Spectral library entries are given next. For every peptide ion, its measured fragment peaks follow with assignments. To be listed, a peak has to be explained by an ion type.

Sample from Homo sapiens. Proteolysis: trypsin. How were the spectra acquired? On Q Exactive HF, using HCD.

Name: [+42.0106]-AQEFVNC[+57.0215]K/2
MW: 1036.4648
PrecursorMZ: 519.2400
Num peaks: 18
120.081 440 imm(F)
129.102 259 y(1)-18
130.086 122 y(1)-17
133.043 99 imm(C(cam))
147.113 213 y(1)
214.118 166 a(2)
242.113 693 b(2)
289.133 82 y(2)-18
307.143 718 y(2)
371.156 355 b(3)
404.159 316 y(3)-17
421.186 999 y(3)
453.710 356 y(7)-18^2
503.229 75 y(4)-17
667.323 589 y(5)
778.352 104 y(6)-18
796.365 371 y(6)
907.399 125 y(7)-17
Reliability: firm, 99%

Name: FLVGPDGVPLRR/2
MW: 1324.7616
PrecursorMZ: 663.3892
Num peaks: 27
120.081 390 imm(F)
175.119 638 y(1)
233.165 689 a(2)
261.160 886 b(2)
270.109 88 int(GPD)
349.227 999 y(6)^2
360.228 99 b(3)
369.176 211 int(VGPD)
446.753 127 y(8)-17^2
455.267 100 y(8)^2
483.777 442 y(9)^2
524.331 204 y(4)-17
533.312 544 y(10)^2
541.355 240 y(4)
589.854 154 y(11)^2
629.330 109 b(6)
654.381 140 prec-18^2
680.420 111 y(6)-17
697.446 537 y(6)
785.422 78 b(8)
892.503 133 y(8)-17
909.526 122 y(8)
948.541 66 y(9)-18
949.524 333 y(9)-17
966.548 120 y(9)
1048.593 194 y(10)-17
1151.655 127 b(11)
Reliability: firm, 99%

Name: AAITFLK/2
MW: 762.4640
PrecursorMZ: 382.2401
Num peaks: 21
120.081 999 imm(F)
129.102 240 y(1)-18
130.086 142 y(1)-17
143.081 186 b(2)
147.113 312 y(1)
187.144 40 int(IT-28)
197.128 56 int(IT-18)
215.139 44 int(IT)
221.128 74 int(TF-28)
233.165 58 int(FL-28)
242.186 46 y(2)-18
249.123 130 int(TF)
260.197 312 y(2)
261.160 41 int(FL)
344.197 169 int(ITF-18)
362.207 90 int(ITF)
407.265 156 y(3)
508.313 350 y(4)
603.387 31 y(5)-18
621.397 286 y(5)
692.433 126 y(6)
Reliability: firm, 99%